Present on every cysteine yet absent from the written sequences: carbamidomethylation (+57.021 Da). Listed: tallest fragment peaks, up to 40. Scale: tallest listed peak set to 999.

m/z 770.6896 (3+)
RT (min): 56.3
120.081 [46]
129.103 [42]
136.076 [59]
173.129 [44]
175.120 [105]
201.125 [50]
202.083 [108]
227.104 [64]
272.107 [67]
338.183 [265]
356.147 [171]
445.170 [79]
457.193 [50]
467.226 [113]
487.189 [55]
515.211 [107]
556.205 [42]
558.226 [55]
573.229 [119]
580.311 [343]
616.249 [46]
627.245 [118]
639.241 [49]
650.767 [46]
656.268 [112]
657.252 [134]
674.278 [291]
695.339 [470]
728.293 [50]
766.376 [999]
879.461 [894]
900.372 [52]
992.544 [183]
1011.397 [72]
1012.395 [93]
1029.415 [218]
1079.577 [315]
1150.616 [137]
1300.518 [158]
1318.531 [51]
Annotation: 175.120 y1 +R; 338.183 y2 +Y; 467.226 y3 +E; 580.311 y4 +L; 695.339 y5 +D; 766.376 y6 +A; 879.461 y7 +I; 992.544 y8 +L; 1079.577 y9 +S; 1150.616 y10 +A; 202.083 b2 +NS; 445.170 b4 +NE; 573.229 b5 +Q; 674.278 b6 +T; 900.372 b8 +PE; 1029.415 b9 +E; 1318.531 b12 +MAS; 556.205 b5-NH3; 656.268 b6-H2O; 657.252 b6-NH3; 1011.397 b9-H2O; 1012.395 b9-NH3; 1300.518 b12-H2O; 173.129 internal SL-CO; 201.125 internal SL; 227.104 internal PE; 356.147 internal PEE; 457.193 internal TPEE; 487.189 internal PEEM; 558.226 internal PEEMA; 136.076 imm. Y
Putative peptide: NSNEQTPEEMASLIADLEYR (almost certain, 99%)
Modified residues: none; Theoretical neutral mass: 2309.0482 Da; Precursor mass error: -0.5 ppm; Explained intensity: 91%; Bond coverage: 16 of 19; Protein: DNA ligase 4 (LIG4, P49917); Order taken from the database: N1-S2, N3-E4, P7-E8

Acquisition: Sample species: Homo sapiens. Protein digestion was performed with trypsin. Fragmented by HCD.